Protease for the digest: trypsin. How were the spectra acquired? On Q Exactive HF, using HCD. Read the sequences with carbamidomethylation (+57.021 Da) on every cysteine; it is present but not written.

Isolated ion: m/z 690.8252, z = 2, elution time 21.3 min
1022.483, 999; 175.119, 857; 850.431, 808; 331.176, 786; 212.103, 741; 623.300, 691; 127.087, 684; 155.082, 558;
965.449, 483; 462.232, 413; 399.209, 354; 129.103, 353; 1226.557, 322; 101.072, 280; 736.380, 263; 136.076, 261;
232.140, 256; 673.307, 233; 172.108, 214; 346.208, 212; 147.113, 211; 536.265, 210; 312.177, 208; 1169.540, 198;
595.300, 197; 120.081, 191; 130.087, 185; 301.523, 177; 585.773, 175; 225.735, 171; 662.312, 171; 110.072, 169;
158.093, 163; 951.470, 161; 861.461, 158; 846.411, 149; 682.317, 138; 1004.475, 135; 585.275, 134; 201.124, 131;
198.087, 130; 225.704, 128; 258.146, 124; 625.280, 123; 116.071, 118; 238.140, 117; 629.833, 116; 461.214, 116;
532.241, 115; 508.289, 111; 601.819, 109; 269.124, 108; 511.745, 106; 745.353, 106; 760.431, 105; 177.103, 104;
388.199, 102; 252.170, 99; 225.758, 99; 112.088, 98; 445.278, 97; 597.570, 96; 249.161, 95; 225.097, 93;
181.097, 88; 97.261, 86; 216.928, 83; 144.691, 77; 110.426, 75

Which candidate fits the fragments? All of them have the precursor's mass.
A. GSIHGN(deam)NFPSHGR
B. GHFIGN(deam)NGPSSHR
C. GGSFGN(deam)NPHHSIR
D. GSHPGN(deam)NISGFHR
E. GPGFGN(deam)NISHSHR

The answer is E, GPGFGN(deam)NISHSHR. Matching the b and y ions to the spectrum gives 4 for A, 4 for B, 2 for C, 3 for D and 16 for E.

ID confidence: very high, 98%
Peak assignments: immonium H = 110.072 | immonium R-NH3 = 112.088 | immonium F = 120.081 | a2 = 127.087 | b2 = 155.082 | y1-NH3 = 158.093 | y1 = 175.119 | internal-IS = 201.124 | b3 = 212.103 | internal-SH = 225.097 | y2 = 312.177 | y3 = 399.209 | y9++ = 511.745 | y4 = 536.265 | y10++ = 585.275 | y10++ isotope = 585.773 | y5 = 623.300 | y12++ = 662.312 | prec-NH3++ = 682.317 | y6 = 736.380 | y7 = 850.431 | y8 = 965.449 | y9-H2O = 1004.475 | y9 = 1022.483 | y10 = 1169.540 | y11 = 1226.557